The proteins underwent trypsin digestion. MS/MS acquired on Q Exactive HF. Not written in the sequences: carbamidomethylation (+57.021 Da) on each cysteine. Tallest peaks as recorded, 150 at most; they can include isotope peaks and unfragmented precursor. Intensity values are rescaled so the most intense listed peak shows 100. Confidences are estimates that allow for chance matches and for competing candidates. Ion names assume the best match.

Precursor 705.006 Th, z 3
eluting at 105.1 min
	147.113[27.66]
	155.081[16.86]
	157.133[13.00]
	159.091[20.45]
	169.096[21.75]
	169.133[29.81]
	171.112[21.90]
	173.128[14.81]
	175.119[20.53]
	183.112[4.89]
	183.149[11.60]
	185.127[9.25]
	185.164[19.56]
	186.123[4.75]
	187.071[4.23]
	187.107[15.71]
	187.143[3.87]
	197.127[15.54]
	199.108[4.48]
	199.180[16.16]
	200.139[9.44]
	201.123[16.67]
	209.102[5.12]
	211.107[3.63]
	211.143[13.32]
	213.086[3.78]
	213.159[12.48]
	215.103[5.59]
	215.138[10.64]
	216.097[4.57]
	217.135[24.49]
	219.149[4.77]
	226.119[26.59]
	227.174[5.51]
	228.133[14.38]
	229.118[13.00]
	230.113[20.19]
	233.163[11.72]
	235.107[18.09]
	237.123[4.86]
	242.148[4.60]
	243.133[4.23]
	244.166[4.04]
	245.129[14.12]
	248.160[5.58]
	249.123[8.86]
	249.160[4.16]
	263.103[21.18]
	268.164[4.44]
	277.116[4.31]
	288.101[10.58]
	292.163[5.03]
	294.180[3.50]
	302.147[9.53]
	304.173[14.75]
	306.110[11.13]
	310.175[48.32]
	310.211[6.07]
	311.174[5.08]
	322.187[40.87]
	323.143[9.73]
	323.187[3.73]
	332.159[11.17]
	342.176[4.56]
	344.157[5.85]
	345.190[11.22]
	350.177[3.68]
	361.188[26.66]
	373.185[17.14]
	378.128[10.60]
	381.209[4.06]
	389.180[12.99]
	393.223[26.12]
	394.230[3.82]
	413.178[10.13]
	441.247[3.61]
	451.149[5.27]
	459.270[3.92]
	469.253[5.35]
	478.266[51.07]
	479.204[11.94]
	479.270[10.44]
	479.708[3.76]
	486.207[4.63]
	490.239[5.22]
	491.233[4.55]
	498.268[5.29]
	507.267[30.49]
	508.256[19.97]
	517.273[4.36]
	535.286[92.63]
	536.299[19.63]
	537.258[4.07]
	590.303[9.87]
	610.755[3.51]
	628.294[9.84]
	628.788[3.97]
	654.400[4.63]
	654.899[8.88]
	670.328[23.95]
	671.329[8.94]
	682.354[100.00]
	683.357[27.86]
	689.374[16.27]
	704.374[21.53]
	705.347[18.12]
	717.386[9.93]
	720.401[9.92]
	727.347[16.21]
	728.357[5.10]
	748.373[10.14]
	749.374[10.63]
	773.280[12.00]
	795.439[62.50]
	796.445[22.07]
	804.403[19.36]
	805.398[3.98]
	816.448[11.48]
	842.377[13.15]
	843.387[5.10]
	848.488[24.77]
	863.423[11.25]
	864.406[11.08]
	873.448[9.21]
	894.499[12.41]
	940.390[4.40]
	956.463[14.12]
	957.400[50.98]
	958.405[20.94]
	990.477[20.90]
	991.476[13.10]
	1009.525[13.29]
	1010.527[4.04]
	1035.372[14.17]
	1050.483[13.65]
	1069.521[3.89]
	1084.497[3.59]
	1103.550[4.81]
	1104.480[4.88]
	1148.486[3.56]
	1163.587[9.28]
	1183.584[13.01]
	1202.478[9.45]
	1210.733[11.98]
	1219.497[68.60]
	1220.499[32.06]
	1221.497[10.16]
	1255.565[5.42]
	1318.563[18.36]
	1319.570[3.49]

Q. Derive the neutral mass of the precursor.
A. Applying (m/z − 1.00728) × 3 yields 2111.996 Da.

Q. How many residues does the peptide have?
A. It has 19 residues.

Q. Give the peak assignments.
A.
* 147.113 = y1
* 155.081 = internal GP
* 157.133 = a2
* 169.096 = internal PA
* 185.127 = b2
* 185.164 = internal VL-CO
* 187.107 = internal DV-CO
* 209.102 = internal HA
* 213.159 = internal VL
* 215.103 = internal DV
* 226.119 = internal GPA
* 235.107 = internal AY
* 245.129 = b5-H2O 2+
* 263.103 = internal DF
* 292.163 = y2-H2O
* 302.147 = internal FGP
* 304.173 = b3-H2O
* 310.175 = y2
* 322.187 = b3
* 323.143 = internal HAN
* 323.187 = b3 13C
* 332.159 = internal PAY
* 373.185 = internal FGPA
* 378.128 = internal DDF
* 381.209 = y3
* 389.180 = internal GPAY
* 393.223 = b4
* 394.230 = b4 13C
* 413.178 = b8-NH3 2+
* 478.266 = y4
* 479.204 = b9 2+
* 479.270 = a5
* 479.708 = b9 2+ 13C
* 486.207 = internal HANY
* 490.239 = b5-NH3
* 507.267 = b5
* 535.286 = y5
* 670.328 = b6
* 671.329 = b6 13C
* 682.354 = y6
* 683.357 = y6 13C
* 727.347 = b7
* 728.357 = b7 13C
* 795.439 = y7
* 796.445 = y7 13C
* 842.377 = b8
* 843.387 = b8 13C
* 894.499 = y8
* 940.390 = b9-NH3
* 957.400 = b9
* 958.405 = b9 13C
* 1009.525 = y9
* 1010.527 = y9 13C
* 1104.480 = b10
* 1202.478 = b11-NH3
* 1219.497 = b11
* 1220.499 = b11 13C
* 1221.497 = b11 13C2
* 1318.563 = b12
* 1319.570 = b12 13C

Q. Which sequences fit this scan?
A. {"AIHANYGDDFDVLFGPAYK": "near certain"}

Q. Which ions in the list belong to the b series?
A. b2, b3, b4, b5, b6, b7, b8, b9, b10, b11 and b12.

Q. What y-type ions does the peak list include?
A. y1, y2, y3, y4, y5, y6, y7, y8 and y9.

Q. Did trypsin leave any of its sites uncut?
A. None were missed.

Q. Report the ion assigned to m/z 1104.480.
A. It is b10 at m/z 1104.480: the first 10 residues (AIHANYGDDF), charge 1+.